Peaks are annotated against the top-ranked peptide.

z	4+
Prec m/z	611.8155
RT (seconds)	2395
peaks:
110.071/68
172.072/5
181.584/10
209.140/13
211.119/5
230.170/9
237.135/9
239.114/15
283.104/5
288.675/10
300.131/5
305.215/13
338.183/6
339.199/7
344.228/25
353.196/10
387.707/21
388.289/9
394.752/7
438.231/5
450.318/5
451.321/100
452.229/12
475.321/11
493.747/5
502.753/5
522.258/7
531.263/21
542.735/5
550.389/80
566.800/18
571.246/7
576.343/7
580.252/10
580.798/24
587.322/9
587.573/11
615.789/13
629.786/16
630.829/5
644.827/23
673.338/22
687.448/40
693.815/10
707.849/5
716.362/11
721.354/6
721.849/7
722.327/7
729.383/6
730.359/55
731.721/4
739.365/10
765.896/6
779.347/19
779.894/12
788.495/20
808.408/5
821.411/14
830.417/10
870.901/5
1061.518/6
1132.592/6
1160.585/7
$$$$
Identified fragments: y1 +K(+304.21) (451.321) | y2 +V (550.389) | y3 +H (687.448) | y3(2+) (344.228) | y4 +T (788.495) | y4(2+) (394.752) | b2 +(+304.21)-RD (576.343) | b2(2+) (288.675) | b3(2+) +E (353.196) | b7(2+) (580.252) | b8(2+) +V (629.786) | b9(2+) +Q (693.815) | b10(2+) +G (722.327) | b11(2+) +N (779.347) | b4-H3PO4(2+) (387.707) | b5-H3PO4(2+) (452.229) | b6-H3PO4(2+) (502.753) | b6-H2O(2+) (542.735) | b7-H3PO4 (1061.518) | b7-H3PO4(2+) (531.263) | b7-H2O(2+) (571.246) | b8-H3PO4 (1160.585) | b8-H3PO4(2+) (580.798) | b9-H3PO4(2+) (644.827) | b10-H3PO4(2+) (673.338) | b11-H3PO4(2+) (730.359) | b12-H3PO4(2+) (779.894) | b13-H3PO4(2+) (830.417) | parent-H3PO4(4+) (587.322) | int(GN) (172.072) | int(HV-CO) (209.140) | int(TH-CO) (211.119) | int(HV) (237.135) | int(TH) (239.114) | int(QGN) (300.131) | int(VTH) (338.183) | immonium H (110.071) | intact tag (305.215) | parent-H3PO4(4+) isotope (587.573)
Match: (+304.21)-RDES(+79.97)ETGVQGNVTHVK(+304.21) - almost certain, 99%
Formula: C87[13C]14H169N26[15N]4O37P; Matched intensity: 80%; Cleavages seen: 11 of 15; Protein: DNA 3'-5' helicase (PF3D7_1429900, Q8ILG5); Position in protein: 1213-1228; Precursor neutral mass: 2443.233 Da

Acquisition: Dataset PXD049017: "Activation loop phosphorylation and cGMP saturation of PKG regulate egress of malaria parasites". Taxonomy: Plasmodium falciparum 3D7. Sample conditions: strain: 3D7; material: schizonts; treatment: compound 2 for 2 h then washout for 15 min; extract: phosphopeptides (SMOAC TiO2 and Fe-NTA), high pH reversed-phase fraction; tmt mix: PKG-GFP control, pkg T695A and pkg T695E lines (rapamycin treated), 3 biological x 2 technical replicates; fraction: 4. The protein sample was treated with trypsin for digestion. Peptides were fragmented with HCD and the spectra were recorded on Orbitrap Eclipse.